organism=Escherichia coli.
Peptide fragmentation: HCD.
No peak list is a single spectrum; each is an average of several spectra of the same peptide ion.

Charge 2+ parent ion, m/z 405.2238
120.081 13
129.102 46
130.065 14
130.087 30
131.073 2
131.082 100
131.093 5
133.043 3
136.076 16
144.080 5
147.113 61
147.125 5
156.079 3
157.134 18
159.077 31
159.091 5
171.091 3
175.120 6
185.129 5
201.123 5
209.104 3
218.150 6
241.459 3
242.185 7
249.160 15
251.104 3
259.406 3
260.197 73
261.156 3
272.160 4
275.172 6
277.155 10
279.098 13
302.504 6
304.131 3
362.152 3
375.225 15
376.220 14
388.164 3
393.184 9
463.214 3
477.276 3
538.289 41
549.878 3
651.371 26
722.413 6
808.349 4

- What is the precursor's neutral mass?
  808.433 Da, which is the difference m/z − 1.00728 multiplied by 2.

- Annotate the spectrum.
  147.113  y1 +K
260.197  y2 +I
375.225  y3 +D
538.289  y4 +Y
651.371  y5 +I
722.413  y6 +A
159.077  b2 +SA
272.160  b3 +I
129.102  y1-H2O
130.087  y1-NH3
242.185  y2-H2O
131.082  a2
157.134  internal-AI-CO
185.129  internal-AI
249.160  internal-IY-CO
251.104  internal-YD-CO
277.155  internal-IY
279.098  internal-YD
463.214  internal-AIYD
136.076  imm Y
131.093  y1-NH3 M+1

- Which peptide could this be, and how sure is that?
    SAIYDIK (99%)

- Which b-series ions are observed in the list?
  b2 and b3.

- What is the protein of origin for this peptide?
  D-xylonate dehydratase YjhG (yjhG, P39358), residues 481 to 487.